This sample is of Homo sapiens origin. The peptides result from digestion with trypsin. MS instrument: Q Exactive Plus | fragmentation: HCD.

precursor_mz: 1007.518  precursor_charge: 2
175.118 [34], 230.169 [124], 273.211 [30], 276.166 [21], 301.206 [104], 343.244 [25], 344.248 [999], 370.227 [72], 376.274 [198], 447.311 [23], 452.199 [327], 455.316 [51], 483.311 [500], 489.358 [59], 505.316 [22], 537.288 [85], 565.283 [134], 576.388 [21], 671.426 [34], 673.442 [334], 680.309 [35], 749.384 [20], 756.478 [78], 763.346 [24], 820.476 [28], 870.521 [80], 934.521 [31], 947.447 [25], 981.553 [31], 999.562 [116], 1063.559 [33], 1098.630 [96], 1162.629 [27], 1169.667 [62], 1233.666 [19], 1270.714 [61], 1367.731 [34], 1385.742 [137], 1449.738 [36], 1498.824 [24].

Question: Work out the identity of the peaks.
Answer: 376.27 = y1 +K(tmt) | 489.36 = y2 +L | 576.39 = y3 +S | 673.44 = y4 +P | 820.48 = y5 +M(ox) | 934.52 = y6 +N | 1063.56 = y7 +E | 1162.63 = y8 +V | 1233.67 = y9 +A | 1449.74 = y11 +DT | 301.21 = b1 +(tmt)-A | 452.20 = b2 +C(triox) | 565.28 = b3 +L | 680.31 = b4 +D | 756.48 = y5-CH4SO | 870.52 = y6-CH4SO | 999.56 = y7-CH4SO | 1098.63 = y8-CH4SO | 1169.67 = y9-CH4SO | 1270.71 = y10-CH4SO | 1385.74 = y11-CH4SO | 1498.82 = y12-CH4SO | 763.35 = b5-H2O | 273.21 = a1 | 537.29 = a3 | 230.17 = tag ion

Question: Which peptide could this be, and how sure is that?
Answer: (tmt)-AC(triox)LDTAVENM(ox)PSLK(tmt) (90%)

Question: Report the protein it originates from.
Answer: Fatty acid synthase (FASN, P49327), residues 1226 to 1239.

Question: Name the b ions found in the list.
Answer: b1, b2, b3 and b4.